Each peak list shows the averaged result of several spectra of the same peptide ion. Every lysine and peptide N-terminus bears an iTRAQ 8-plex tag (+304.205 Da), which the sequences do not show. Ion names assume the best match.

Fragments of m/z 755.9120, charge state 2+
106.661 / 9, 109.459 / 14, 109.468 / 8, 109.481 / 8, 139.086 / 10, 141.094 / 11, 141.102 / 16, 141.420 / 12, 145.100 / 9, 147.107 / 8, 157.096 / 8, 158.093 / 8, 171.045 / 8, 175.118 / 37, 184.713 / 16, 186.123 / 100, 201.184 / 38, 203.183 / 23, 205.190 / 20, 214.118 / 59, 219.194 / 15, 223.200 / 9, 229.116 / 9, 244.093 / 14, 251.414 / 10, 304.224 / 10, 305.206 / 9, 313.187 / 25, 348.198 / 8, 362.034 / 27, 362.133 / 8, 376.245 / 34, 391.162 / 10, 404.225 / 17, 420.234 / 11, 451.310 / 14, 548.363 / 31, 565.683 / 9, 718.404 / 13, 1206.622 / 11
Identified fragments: y1-NH3 = 158.093 | y1 = 175.118 | b1 = 376.245 | y3 = 404.225 | b4 = 718.404
Likeliest peptide: AVNEFLETQR 90%
Calculated monoisotopic mass: 1509.8094 Da; Backbone bonds with an ion: 4 of 9; From protein: Trigger factor-like protein TIG, Chloroplastic (TIG, Q8S9L5); Residues: 458-467

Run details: Organism(s): Arabidopsis thaliana. Fragmentation: HCD.